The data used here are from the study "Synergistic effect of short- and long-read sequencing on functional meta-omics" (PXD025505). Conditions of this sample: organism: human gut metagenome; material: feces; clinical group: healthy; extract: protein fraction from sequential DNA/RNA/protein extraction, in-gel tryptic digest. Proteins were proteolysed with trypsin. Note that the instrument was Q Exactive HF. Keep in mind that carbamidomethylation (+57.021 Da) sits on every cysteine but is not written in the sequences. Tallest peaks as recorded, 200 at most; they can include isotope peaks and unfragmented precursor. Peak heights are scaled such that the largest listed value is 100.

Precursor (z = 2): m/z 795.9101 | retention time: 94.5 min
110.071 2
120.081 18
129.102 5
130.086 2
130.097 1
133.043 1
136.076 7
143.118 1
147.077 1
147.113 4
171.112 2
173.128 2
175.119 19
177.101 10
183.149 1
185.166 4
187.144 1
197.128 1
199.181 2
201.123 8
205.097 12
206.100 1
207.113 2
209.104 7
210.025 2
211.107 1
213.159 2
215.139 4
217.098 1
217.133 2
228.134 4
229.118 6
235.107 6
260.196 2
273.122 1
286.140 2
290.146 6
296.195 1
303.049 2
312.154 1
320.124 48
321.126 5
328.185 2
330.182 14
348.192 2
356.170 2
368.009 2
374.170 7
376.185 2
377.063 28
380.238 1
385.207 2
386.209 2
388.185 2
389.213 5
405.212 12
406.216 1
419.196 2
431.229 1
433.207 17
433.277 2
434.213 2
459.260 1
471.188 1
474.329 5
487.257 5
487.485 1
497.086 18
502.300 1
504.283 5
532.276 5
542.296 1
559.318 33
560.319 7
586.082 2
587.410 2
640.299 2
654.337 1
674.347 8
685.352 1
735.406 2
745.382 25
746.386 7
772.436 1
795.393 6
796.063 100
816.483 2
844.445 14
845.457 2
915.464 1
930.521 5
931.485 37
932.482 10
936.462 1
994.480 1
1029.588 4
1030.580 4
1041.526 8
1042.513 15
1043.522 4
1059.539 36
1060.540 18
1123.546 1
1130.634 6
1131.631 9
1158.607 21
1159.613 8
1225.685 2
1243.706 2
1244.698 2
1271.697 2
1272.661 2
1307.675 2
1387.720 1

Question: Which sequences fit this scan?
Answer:
- GFDLVQSVADGLVDR - firm, 99%

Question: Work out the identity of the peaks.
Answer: Imm-F 120.081, internal VA-CO 143.118, internal VA 171.112, y1 175.119, a2 177.101, internal LV-CO 185.166, internal DL-CO 201.123, b2 205.097, b2 isotope 206.100, internal LV 213.159, internal VQ 228.134, internal DL 229.118, y2-NH3 273.122, internal VAD 286.140, y2 290.146, b3 320.124, b3 isotope 321.126, internal DLV 328.185, internal FDL 376.185, internal DGLV 385.207, y3 389.213, a4 405.212, a4 isotope 406.216, b4 433.207, b4 isotope 434.213, y4 502.300, a5 504.283, b5 532.276, y5-NH3 542.296, y5 559.318, y5 isotope 560.319, y6 674.347, y13-NH3(2+) 685.352, y7 745.382, y7 isotope 746.386, y8 844.445, y9 931.485, y9 isotope 932.482, y10-H2O 1041.526, y10-NH3 1042.513, y10-NH3 isotope 1043.522, y10 1059.539, y10 isotope 1060.540, y11 1158.607, y11 isotope 1159.613, y12 1271.697